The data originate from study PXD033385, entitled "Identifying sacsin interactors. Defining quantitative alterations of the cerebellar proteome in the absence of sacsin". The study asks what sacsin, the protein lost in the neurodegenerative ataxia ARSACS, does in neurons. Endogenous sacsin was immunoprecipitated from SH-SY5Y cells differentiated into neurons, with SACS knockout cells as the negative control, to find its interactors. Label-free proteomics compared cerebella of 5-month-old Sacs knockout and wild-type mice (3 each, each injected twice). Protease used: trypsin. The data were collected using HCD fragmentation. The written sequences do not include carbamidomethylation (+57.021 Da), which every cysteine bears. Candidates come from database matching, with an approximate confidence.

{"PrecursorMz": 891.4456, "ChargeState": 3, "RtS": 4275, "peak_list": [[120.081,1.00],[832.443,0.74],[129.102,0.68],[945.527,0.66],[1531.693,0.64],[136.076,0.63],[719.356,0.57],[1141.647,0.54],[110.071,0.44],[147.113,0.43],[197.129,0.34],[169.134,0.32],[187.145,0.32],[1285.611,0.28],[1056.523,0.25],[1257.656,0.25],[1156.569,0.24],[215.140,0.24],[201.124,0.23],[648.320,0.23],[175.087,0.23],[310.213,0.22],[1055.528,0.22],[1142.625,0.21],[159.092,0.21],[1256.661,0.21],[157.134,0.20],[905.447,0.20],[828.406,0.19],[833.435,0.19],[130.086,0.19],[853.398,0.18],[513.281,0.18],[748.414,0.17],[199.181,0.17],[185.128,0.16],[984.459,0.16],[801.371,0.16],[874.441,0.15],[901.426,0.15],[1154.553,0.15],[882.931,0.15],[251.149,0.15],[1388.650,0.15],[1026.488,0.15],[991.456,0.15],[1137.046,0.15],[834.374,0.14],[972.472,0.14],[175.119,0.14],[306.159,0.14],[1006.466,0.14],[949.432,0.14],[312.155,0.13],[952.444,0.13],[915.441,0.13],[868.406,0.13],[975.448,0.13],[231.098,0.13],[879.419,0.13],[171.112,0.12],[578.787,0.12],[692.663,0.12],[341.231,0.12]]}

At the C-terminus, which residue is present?
Lysine, symbol K.

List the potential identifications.
* ARIPFYGSYTEMDPVIIASEGVEK (0.99)

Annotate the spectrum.
147.11 (y1) | 648.32 (y6) | 719.36 (y7) | 832.44 (y8) | 945.53 (y9) | 1141.65 (y11) | 1256.66 (y12) | 341.23 (b3) | 748.41 (b6) | 1055.53 (b9) | 1156.57 (b10) | 578.79 (b10++) | 1285.61 (b11) | 1531.69 (b13) | 1056.52 (b19++) | 129.10 (y1-H2O) | 130.09 (y1-NH3) | 874.44 (b8-H2O) | 157.13 (internal-IA-CO) | 169.13 (internal-PV-CO) | 185.13 (internal-IA) | 197.13 (internal-PV) | 231.10 (internal-TE) | 310.21 (internal-PVI) | 312.16 (internal-DPV) | 120.08 (imm F) | 136.08 (imm Y) | 1257.66 (y12 isotope)

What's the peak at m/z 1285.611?
The identity of the m/z 1285.611 peak is b11: the first 11 residues (ARIPFYGSYTE), charge 1+.

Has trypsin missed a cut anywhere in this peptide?
Missed sites: 1, after R2.

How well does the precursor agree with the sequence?
Compared with the calculated m/z (891.4474), the error amounts to -2.0 ppm.